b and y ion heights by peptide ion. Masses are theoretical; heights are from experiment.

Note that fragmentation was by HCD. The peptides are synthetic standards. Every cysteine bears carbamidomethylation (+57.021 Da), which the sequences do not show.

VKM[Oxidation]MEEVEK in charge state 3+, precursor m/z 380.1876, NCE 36
147.11  9999 y1, 188.11  263 b3 2+, 228.17  4736 b2, 276.16  5395 y2, 375.22  4343 y3, 504.27  2895 y4
506.25  395 b4, 633.31  1974 y5, 764.33  1710 b6

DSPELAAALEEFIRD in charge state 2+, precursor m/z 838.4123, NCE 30
134.04  100 y1, 203.07  500 b2, 290.15  3501 y2, 300.12  500 b3, 403.23  1500 y3, 429.16  5600 b4
542.25  3401 b5, 550.30  2300 y4, 613.28  2800 b6, 679.34  3100 y5, 684.32  1899 b7, 737.38  3300 y13 2+
755.36  1600 b8, 808.38  5097 y6, 868.44  500 b9, 921.47  6201 y7, 992.50  7997 y8, 997.48  200 b10
1063.54  9999 y9, 1126.53  100 b11, 1134.58  9301 y10, 1247.66  3300 y11, 1376.71  900 y12, 1473.76  400 y13

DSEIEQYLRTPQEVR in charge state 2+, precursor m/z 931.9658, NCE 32
175.12  5000 y1, 203.07  500 b2, 274.19  8100 y2, 332.11  3200 b3, 403.23  300 y3, 443.25  100 y7 2+
445.19  1500 b4, 499.79  100 y8 2+, 574.24  800 b5, 581.32  400 y9 2+, 628.34  2900 y5, 645.35  3701 y10 2+
702.29  400 b6, 709.87  400 y11 2+, 729.39  1800 y6, 766.41  2600 y12 2+, 795.38  100 b13 2+, 830.94  300 y13 2+
865.36  300 b7, 874.45  9999 y14 2+, 885.49  200 y7, 1134.54  600 b9, 1235.59  500 b10